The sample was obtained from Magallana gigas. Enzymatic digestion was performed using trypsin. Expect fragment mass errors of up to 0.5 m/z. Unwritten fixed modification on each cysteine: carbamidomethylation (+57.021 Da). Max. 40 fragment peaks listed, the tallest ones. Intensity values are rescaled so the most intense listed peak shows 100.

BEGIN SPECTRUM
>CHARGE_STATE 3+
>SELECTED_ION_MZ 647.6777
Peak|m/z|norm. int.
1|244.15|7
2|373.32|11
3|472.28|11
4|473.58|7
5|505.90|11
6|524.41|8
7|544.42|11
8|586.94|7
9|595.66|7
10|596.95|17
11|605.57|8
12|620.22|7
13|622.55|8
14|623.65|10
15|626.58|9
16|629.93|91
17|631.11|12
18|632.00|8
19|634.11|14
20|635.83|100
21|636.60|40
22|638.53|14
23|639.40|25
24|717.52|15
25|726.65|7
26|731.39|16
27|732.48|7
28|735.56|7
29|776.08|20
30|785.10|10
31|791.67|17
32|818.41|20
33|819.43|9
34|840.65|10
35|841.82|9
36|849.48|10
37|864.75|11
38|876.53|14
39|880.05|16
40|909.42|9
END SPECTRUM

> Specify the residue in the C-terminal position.
The residue is lysine (K).

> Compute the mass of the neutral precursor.
Mass (neutral) 1940.011 Da, computed as (m/z − 1.00728) × 3.

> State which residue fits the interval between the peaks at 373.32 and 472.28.
A gap of 98.96 fits valine (V), residue mass 99.07.

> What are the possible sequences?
{"EETPKLPVTQSSTAVEPK": "99%"}

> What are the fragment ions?
y8 = 818.41, b15-H2O²⁺ = 776.08, y15²⁺ = 791.67, b11-H2O²⁺ = 596.95, y7 = 731.39, b8-H2O = 876.53, y4 = 472.28, y3 = 373.32, b16²⁺ = 849.48, b15²⁺ = 785.10, b16-H2O²⁺ = 840.65, y8+i = 819.43, y12²⁺ = 622.55, y10²⁺ = 524.41, b14²⁺ = 735.56, y9²⁺ = 473.58, y2 = 244.15, y7+i = 732.48

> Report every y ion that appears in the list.
y2, y3, y4, y7, y8, y9, y10, y12 and y15.

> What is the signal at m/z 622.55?
The signal at m/z 622.55 corresponds to y12²⁺, namely the last 12 residues (PVTQSSTAVEPK), charge 2+.